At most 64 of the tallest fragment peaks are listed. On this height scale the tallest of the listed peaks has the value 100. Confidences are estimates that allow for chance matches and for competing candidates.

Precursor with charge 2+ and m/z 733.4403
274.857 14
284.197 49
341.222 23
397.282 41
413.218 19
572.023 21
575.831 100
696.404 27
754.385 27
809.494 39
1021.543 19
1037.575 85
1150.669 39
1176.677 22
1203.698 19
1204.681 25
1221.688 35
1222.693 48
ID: IGLIGGGQIGGNLALL (90%)
Explained intensity: 66%
Bond coverage: 7 of 15
Source protein: Malate dehydrogenase (mdh, Q6ZZC6)
Protein positions: 9-24
Peptide ends: one end was not made by the enzyme
Stretches of unproven order: I1-L3, G5-Q8, G10-N12
Assignments: 284.20: b3; 341.22: int. GLIG; 397.28: b4; 696.40: b8; 809.49: b9; 1037.58: b12; 1150.67: b13; 1203.70: b14-H2O; 1204.68: b14-NH3; 1221.69: b14; 1222.69: b14 iso1

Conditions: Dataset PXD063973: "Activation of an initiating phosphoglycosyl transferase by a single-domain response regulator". Species of origin: Myxococcus xanthus DK 1622. Recorded for this sample: strain: DK1622 background; material: cells. Digestion of the proteins employed trypsin. Instrument used: Orbitrap Exploris 480. Fragmentation used: HCD.